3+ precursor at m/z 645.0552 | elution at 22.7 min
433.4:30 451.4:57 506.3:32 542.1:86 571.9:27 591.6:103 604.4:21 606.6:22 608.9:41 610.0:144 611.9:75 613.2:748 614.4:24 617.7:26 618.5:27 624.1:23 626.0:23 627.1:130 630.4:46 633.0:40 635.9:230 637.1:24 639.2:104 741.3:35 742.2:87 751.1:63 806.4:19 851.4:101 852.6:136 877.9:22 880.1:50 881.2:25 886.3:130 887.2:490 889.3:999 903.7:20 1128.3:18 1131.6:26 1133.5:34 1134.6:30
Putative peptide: [+304.2071]-QSTTEAQK[+304.2071]K[+304.2071]
Probability: 90%
Modified residues: a TMTpro tag on the N-terminus, a TMTpro tag on K8 and a TMTpro tag on K9; Chemical formula: C65[13C]21H148N16[15N]6O26; Monoisotopic mass: 1932.1462 Da; Mass error: -1.2 ppm; Explained intensity: 12%; Backbone bonds with an ion: 4 of 8; From protein: Nuclear mitotic apparatus protein 1 (NUMA1, Q14980); Protein positions: 2025-2033
Fragment annotation: 451.4 is y1, 542.1 is y4++, 604.4 is b3-NH3, 606.6 is y5++, 639.2 is precursor-H2O+++, 742.2 is b8++ or y8-H2O++, 751.1 is y8++, 851.4 is b5

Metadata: The sample was sourced from Homo sapiens. Sample conditions: material: cultured cells; health: pancreatic ductal adenocarcinoma (KRAS mutant); extract: total peptides (global proteome); multiplexed conditions: SCH772984 1 uM vs vehicle (DMSO), 1 h and 24 h; fraction: 8. Enzyme: trypsin. Instrument used: Orbitrap Fusion Lumos. Fragmentation used: CID. The fragment scans are low resolution (about ±0.5 m/z).